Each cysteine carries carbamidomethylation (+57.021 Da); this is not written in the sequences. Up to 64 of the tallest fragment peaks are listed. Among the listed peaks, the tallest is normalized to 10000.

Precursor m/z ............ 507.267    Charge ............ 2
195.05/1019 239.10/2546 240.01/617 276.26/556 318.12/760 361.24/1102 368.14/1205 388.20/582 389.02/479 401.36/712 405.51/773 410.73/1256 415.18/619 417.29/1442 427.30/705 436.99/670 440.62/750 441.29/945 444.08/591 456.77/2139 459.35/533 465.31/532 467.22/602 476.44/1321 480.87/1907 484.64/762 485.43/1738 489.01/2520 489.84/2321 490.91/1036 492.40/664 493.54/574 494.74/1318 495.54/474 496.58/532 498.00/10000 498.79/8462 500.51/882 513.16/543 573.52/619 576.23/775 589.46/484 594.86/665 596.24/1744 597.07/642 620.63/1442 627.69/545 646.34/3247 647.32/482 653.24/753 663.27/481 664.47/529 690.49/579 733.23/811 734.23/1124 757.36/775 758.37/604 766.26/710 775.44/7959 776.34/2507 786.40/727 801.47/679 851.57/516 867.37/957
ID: THEGLDLTK (near certain, 99%)
Calculated mass: 1012.5189 Da; Explained intensity: 40%; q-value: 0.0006; Species: Ceratopteris richardii; Precursor neutral mass: 1012.519 Da
Matched peaks: b2 (239.10), y3 (361.24), b3 (368.14), y7++ (388.20), y8++ (456.77), precursor-H2O++ (498.00), y5 (589.46), y6 (646.34), y6 M+1 (647.32), b6 (653.24), y7-H2O (757.36), y7 (775.44), y7 M+1 (776.34), b8 (867.37)

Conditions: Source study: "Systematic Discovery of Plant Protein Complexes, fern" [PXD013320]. The sample originates from Ceratopteris richardii. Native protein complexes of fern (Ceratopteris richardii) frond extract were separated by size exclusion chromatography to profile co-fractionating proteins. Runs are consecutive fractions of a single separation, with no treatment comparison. Frozen fronds powdered, extracted in Tris/NaCl/NP40 buffer, fractionated by SEC (BioSep SEC-s4000), SP3 bead digestion with trypsin, C18 desalting, Orbitrap Fusion data-dependent CID, 75 min gradient. Sample details: run type: fraction series; material: frond extract; extract: native extract, size exclusion chromatography. Proteins were cut into peptides with trypsin. Instrument used: Orbitrap Fusion. Fragment masses are of low resolution, good to about 0.5 m/z.